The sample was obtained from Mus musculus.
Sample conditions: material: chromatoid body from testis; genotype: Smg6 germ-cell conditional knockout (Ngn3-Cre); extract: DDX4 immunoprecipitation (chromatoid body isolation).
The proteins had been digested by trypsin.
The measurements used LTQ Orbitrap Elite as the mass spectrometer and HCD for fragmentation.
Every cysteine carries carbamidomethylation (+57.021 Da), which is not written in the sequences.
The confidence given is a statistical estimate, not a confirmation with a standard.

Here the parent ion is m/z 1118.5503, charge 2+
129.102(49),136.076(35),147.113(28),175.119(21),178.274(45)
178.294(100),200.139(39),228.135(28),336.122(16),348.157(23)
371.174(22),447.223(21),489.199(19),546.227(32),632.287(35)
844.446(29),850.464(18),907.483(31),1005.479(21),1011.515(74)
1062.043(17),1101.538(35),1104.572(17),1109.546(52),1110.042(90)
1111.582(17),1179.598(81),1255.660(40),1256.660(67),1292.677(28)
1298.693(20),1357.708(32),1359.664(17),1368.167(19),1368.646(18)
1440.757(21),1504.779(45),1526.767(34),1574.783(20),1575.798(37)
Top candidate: QVYDGFSFIGNTGPYEVSKK
Probability correct: 90%
Modified residues: none; Theoretical neutral mass: 2235.0848 Da; Source protein: Translin-associated protein X (Tsnax, Q9QZE7); Neutral mass: 2235.086 Da; Order not shown by the fragments: Q1-V2, Y3-F6, S7-F8, G10-T12, P14-K19
Fragment matches:
129.102(49) "y1-H2O",136.076(35) "Imm-Y",147.113(28) "y1",175.119(21) "unassigned",178.274(45) "unassigned"
178.294(100) "unassigned",200.139(39) "a2",228.135(28) "b2",336.122(16) "unassigned",348.157(23) "unassigned"
371.174(22) "unassigned",447.223(21) "unassigned",489.199(19) "b4-NH3",546.227(32) "unassigned",632.287(35) "unassigned"
844.446(29) "unassigned",850.464(18) "y7",907.483(31) "y8",1005.479(21) "unassigned",1011.515(74) "unassigned"
1062.043(17) "unassigned",1101.538(35) "unassigned",1104.572(17) "y10-H2O",1109.546(52) "p-H2O++",1110.042(90) "p-NH3++"
1111.582(17) "unassigned",1179.598(81) "y11",1255.660(40) "unassigned",1256.660(67) "unassigned",1292.677(28) "y12"
1298.693(20) "unassigned",1357.708(32) "unassigned",1359.664(17) "unassigned",1368.167(19) "unassigned",1368.646(18) "unassigned"
1440.757(21) "unassigned",1504.779(45) "unassigned",1526.767(34) "y14",1574.783(20) "unassigned",1575.798(37) "unassigned"